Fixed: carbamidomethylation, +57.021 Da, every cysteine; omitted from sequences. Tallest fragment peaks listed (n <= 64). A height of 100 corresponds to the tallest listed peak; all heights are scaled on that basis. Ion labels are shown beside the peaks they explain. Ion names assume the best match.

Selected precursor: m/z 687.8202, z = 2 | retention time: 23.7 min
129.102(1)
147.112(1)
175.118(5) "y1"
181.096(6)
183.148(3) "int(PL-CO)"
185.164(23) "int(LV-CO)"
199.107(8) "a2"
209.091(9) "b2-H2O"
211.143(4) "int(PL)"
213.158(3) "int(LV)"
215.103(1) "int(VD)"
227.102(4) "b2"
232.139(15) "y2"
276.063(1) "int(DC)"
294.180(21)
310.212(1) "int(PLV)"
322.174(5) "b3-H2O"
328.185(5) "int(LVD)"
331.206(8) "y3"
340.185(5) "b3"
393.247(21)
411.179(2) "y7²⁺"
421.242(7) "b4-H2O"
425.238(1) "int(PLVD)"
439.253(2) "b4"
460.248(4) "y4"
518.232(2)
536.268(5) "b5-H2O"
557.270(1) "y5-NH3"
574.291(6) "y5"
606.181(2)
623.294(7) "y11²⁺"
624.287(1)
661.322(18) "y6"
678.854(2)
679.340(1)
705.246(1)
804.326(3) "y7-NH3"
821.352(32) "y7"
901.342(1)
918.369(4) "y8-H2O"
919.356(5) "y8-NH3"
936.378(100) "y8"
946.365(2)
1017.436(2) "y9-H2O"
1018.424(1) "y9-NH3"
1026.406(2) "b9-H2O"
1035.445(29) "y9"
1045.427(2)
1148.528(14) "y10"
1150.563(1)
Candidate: EPLVDCSNEVGR [0.99]
Modifications: only the fixed ones | Calculated mass: 1373.6245 Da | Bonds covered: 11 of 11 | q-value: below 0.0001

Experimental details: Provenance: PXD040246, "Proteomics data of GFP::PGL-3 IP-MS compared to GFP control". The sample material stems from Caenorhabditis elegans. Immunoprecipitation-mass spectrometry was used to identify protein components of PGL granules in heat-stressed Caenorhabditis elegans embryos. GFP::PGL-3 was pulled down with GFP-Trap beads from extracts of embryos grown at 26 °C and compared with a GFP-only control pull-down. The sample: material: embryos; treatment: heat stress (26 °C); extract: GFP-Trap immunoprecipitation. Digestion was done with trypsin. Spectra were recorded on Orbitrap Exploris 480 using HCD fragmentation.